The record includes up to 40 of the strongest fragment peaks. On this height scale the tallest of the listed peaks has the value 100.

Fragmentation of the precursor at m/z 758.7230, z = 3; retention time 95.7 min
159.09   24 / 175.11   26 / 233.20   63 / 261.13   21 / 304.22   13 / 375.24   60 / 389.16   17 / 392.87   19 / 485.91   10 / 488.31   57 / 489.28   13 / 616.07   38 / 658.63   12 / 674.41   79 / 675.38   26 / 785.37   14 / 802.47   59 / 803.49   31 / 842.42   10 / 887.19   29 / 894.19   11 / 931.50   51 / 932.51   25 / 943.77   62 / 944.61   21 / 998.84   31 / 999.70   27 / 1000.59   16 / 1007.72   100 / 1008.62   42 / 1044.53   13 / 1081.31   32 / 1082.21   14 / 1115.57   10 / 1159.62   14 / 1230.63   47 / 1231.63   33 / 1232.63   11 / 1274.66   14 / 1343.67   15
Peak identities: immonium W at 159.09 | y1 at 175.11 | a2 at 233.20 | b2 at 261.13 | y2 at 304.22 | y3 at 375.24 | b3 at 389.16 | y4 at 488.31 | y4 iso1 at 489.28 | b10(2+) at 616.07 | y5 at 674.41 | y5 iso1 at 675.38 | y6-17 at 785.37 | y6 at 802.47 | y6 iso1 at 803.49 | y14(2+) at 887.19 | b14(2+) at 894.19 | y7 at 931.50 | y7 iso1 at 932.51 | y15(2+) at 943.77 | y16(2+) at 1007.72 | y8 at 1044.53 | y17(2+) at 1081.31 | b9 at 1115.57 | y9 at 1159.62 | b10 at 1230.63 | b10 iso1 at 1231.63 | y10 at 1274.66 | b11 at 1343.67
Ranking:
1) LFQLNREVDDLEQWIAER | 0.99
Modified residues: none | Precursor error: +1.4 ppm | Intensity explained: 82% | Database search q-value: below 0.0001 | Species: Mus musculus | Order taken from the database: N5-V8

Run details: The sample was prepared from Mus musculus. Sample conditions: strain: TX1072 female embryonic stem cell line or derived clone; material: embryonic stem cell nuclear extract; extract: anti-FLAG immunoprecipitation, on-bead digest. The protein sample was treated with trypsin for digestion. Instrument and fragmentation method: Orbitrap Fusion, HCD. Fragment tolerance: 0.5 m/z.